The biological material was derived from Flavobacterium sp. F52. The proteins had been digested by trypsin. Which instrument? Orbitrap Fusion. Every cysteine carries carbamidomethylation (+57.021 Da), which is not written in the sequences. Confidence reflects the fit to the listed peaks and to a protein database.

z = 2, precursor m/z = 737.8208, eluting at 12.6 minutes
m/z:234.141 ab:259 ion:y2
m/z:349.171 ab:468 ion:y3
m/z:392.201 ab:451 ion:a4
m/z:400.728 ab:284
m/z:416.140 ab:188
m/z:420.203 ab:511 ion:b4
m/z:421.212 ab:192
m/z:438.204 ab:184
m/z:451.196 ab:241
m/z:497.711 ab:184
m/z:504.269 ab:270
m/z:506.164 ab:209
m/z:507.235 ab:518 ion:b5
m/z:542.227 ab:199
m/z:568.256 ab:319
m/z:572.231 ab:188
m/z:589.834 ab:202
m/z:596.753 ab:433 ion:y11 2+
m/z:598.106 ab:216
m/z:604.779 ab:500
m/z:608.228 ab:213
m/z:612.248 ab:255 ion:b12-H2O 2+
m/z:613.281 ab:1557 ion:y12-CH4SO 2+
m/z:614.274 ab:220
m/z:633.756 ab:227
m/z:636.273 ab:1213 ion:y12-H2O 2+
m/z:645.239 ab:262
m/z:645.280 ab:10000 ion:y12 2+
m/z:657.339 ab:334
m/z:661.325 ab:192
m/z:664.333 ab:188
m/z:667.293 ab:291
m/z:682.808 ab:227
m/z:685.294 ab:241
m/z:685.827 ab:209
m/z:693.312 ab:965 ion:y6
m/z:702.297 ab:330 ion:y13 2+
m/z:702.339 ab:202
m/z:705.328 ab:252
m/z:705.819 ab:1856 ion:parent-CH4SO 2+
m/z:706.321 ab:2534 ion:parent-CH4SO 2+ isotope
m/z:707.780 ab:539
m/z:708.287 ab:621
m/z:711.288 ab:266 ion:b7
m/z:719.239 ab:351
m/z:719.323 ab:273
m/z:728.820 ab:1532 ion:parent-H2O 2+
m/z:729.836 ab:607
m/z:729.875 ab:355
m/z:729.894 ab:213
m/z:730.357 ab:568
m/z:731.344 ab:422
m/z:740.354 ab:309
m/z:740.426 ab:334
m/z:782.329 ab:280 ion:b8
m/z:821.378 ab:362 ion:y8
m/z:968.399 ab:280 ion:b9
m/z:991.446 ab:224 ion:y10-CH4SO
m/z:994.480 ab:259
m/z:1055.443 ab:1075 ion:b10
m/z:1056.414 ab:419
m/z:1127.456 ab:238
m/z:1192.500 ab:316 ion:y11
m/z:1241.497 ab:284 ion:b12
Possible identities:
1. ANPHSM[+15.9949]GAWSADSK [0.99]
Elemental formula: C61H91N19O22S | Error: -2.5 ppm | Intensity explained: 69% | Bonds covered: 12 of 13 | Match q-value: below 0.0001 | Measured neutral mass: 1473.627 Da | Stretches of unproven order: S13-K14